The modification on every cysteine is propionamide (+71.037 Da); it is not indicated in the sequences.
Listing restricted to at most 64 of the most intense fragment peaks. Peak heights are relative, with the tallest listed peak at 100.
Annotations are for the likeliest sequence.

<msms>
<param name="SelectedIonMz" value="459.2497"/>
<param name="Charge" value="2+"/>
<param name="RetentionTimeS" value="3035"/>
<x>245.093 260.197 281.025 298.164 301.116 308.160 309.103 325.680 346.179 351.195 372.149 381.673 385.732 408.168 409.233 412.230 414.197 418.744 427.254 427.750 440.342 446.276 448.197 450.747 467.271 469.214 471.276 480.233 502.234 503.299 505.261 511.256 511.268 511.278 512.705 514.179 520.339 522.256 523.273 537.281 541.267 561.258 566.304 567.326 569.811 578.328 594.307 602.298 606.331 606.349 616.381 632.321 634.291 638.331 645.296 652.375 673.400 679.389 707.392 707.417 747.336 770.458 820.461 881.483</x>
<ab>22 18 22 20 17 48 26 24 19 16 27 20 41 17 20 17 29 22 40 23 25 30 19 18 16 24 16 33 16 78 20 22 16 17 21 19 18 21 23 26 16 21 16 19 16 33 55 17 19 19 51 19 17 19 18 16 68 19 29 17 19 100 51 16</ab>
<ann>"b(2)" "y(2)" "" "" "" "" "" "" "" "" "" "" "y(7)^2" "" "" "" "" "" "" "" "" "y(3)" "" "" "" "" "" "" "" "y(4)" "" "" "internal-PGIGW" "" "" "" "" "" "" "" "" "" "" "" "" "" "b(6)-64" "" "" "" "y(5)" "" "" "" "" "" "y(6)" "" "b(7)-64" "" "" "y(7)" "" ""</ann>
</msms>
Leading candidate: M[Oxidation]PGIGWLK
Estimated confidence: 99%
Molecular formula: C43H68N10O10S | Theoretical neutral mass: 916.4841 Da | Precursor mass error: +0.9 ppm | Share of listed intensity explained: 31% | Bond coverage: 6 of 7 | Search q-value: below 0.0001 | Source protein: Caytaxin (ATCAY, Q86WG3) | Location: 244-251

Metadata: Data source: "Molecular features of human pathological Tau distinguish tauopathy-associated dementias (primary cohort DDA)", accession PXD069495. The sample derives from Homo sapiens. Conditions of this sample: material: cerebral cortex; clinical group: chronic traumatic encephalopathy; extract: sarkosyl-insoluble fraction. Digestion of the proteins employed trypsin. Acquisition was done on timsTOF Pro.